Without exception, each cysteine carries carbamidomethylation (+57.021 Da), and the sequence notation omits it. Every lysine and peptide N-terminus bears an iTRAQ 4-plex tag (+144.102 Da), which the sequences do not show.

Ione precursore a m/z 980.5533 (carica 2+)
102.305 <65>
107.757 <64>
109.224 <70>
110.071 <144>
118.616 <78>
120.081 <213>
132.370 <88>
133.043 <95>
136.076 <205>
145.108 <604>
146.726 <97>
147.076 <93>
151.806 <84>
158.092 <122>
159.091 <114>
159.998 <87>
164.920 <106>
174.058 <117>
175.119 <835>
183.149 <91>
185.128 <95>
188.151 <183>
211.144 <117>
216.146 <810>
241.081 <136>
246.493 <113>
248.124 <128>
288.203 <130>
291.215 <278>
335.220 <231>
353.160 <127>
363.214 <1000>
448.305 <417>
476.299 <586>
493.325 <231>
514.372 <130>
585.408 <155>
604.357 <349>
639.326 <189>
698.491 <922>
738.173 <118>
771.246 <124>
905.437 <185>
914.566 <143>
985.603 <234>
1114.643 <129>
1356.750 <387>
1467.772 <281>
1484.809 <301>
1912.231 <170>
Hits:
1. AFLQGGQEATDIALLLR [high, 99%]
Elemental formula: C85[13C]3H146N23[15N]O26; Theoretical neutral mass: 1959.0911 Da; Intensity explained: 70%; Backbone bonds with an ion: 12 of 16; Taxon: Mus musculus; Order not shown by the fragments: G5-Q7, T10-D11
Annotated peaks: b2 363.214 | y6 698.491 | y1 175.119 | b1 216.146 | cleaved tag 145.108 | b3 476.299 | a3 448.305 | y13 1356.750 | b4 604.357 | y14 1484.809 | y14-NH3 1467.772 | y9 985.603 | a2 335.220 | F immonium 120.081 | a1 188.151 | y5 585.408 | y8 914.566 | y4 514.372 | y2 288.203 | y10 1114.643 | y1-NH3 158.092 | int IA 185.128

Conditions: The sample was taken from Mus musculus. The sample: material: sperm; itraq mix: Cmtm4 knockout and wild type. The protease used was trypsin. Note that the instrument was Q Exactive.